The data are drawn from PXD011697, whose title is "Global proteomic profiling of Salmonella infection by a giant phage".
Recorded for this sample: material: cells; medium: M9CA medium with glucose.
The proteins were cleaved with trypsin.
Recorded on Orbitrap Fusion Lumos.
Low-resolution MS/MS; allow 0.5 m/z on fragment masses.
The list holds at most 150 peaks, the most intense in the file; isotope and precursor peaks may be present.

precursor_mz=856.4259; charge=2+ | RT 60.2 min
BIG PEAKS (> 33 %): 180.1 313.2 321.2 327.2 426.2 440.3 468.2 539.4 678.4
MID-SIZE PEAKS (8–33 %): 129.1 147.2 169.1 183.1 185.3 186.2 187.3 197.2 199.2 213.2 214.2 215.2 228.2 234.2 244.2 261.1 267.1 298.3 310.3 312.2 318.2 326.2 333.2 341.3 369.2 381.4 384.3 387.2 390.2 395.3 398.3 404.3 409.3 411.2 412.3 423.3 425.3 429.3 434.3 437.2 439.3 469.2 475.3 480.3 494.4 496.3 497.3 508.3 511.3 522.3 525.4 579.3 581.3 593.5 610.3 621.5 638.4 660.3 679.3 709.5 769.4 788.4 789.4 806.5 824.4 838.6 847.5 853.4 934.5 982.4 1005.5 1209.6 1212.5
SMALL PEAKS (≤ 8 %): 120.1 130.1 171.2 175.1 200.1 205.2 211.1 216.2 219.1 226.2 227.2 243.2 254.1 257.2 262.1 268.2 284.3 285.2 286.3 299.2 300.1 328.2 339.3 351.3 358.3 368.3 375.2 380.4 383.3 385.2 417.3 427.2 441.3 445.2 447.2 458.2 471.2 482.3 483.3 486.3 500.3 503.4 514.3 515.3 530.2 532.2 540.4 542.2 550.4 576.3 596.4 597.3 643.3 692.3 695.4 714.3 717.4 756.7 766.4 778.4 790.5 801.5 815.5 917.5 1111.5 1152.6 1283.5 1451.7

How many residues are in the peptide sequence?
17 residues in total.

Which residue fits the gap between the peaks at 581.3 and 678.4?
Gap: 97.1 | Match: proline (P) | Residue mass: 97.1

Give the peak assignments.
| m/z | ion |
|---|---|
| 147.2 | y1 |
| 234.2 | y2 |
| 321.2 | y3 |
| 468.2 | y4 |
| 581.3 | y5 |
| 678.4 | y6 |
| 806.5 | y7 |
| 934.5 | y8 |
| 1005.5 | y9 |
| 1152.6 | y10 |
| 1209.6 | y11 |
| 1451.7 | y15 |
| 261.1 | b2 |
| 318.2 | b3 |
| 375.2 | b4 |
| 778.4 | b9 |
| 129.1 | y1-H2O |
| 789.4 | y7-NH3 |
| 917.5 | y8-NH3 |
| 243.2 | b2-H2O |
| 300.1 | b3-H2O |
| 542.2 | b7-H2O |
| 404.3 | a5 |
| 475.3 | a6 |
| 532.2 | a7 |
| 847.5 | parent-H2O²⁺ |
| 120.1 | imm. F |
| 469.2 | y4 iso1 |
| 679.3 | y6 iso1 |
| 790.5 | y7-NH3 iso1 |

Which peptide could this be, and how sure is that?
1. LM(+15.99)GGGAGFAQQPLFSSK	almost certain

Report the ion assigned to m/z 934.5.
The peak at m/z 934.5 is assigned to y8, which represents the last 8 residues (QQPLFSSK), charge 1+.